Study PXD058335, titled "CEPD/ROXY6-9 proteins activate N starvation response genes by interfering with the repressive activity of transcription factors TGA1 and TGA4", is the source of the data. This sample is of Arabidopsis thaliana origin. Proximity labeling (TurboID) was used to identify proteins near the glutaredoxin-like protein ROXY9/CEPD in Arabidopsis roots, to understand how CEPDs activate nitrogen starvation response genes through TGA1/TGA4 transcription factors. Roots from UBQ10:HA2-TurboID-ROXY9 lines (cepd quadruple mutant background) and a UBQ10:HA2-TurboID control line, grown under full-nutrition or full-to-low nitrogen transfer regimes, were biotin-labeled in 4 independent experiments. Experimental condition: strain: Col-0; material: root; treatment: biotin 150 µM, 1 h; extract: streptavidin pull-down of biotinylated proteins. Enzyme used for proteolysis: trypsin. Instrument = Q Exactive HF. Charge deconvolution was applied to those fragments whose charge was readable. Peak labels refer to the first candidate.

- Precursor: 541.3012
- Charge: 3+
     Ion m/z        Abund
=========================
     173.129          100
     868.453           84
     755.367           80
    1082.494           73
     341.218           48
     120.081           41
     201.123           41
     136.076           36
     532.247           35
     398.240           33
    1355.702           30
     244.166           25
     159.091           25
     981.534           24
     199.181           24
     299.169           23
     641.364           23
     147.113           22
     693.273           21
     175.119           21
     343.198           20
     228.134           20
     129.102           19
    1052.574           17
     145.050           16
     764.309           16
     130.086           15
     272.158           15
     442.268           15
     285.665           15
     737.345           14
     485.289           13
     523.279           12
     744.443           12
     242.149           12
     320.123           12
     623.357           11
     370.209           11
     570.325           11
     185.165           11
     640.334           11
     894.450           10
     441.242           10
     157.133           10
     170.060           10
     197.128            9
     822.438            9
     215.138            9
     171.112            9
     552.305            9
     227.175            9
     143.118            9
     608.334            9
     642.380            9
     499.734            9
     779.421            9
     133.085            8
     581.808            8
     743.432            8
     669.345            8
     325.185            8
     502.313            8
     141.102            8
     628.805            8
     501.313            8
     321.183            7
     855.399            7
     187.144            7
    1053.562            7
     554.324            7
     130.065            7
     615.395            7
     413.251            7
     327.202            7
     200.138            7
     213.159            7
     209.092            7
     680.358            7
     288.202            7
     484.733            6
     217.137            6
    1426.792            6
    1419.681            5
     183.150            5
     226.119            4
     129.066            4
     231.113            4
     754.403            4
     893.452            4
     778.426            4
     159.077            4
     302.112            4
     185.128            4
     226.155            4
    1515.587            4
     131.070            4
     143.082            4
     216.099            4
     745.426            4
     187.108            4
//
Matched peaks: 147.113: y1+ | 244.166: y2+ | 341.218: y3+ | 171.112: y3++ | 398.240: y4+ | 755.367: y7+ | 868.453: y8+ | 981.534: y9+ | 1052.574: y10+ | 201.123: b2+ | 272.158: b3+ | 343.198: b4+ | 442.268: b5+ | 570.325: b6+ | 641.364: b7+ | 129.102: y1-H2O+ | 130.086: y1-NH3+ | 226.155: y2-H2O+ | 325.185: b4-H2O+ | 623.357: b7-H2O+ | 173.129: a2+ | 143.082: AA internal | 157.133: LA-CO internal | 185.128: LA internal | 199.181: LL-CO internal | 200.138: VQ-CO internal | 227.175: LL internal | 228.134: VQ internal | 242.149: AAV internal | 299.169: AVQ internal | 370.209: AAVQ internal
Putative IDs:
- SLAAVQALLS(+27.99)NQGPPK: very likely, 90%
Modifications: formylation on S10
Monoisotopic mass: 1620.8835 Da
Mass error: -1.1 ppm
Matched intensity: 50%
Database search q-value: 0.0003
Neutral mass: 1620.882 Da